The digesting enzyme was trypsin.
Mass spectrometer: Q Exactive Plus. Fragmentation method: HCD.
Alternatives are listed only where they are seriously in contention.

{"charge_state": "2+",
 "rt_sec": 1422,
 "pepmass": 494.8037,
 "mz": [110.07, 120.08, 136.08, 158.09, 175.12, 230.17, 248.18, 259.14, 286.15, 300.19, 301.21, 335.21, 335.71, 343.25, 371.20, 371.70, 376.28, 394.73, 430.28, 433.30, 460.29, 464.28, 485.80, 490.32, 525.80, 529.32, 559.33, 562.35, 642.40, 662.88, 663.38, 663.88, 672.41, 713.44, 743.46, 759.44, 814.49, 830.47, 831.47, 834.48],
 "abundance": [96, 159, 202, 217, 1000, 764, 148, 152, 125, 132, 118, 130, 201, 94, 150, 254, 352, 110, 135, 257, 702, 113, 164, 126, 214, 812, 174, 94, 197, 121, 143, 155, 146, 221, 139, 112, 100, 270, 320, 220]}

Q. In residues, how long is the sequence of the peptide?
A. The peptide has 7 residues.

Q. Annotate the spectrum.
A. {"y1-NH3": 158.09, "y1": 175.12, "tag ion": 230.17, "y2-NH3": 259.14, "b1": 301.21, "y4": 460.29, "prec-H2O^2+": 485.80, "b3": 529.32, "b4": 642.40, "b5": 713.44, "b6": 814.49}

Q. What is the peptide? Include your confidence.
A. (tmt)-AIDIATR
Estimated confidence: 0.99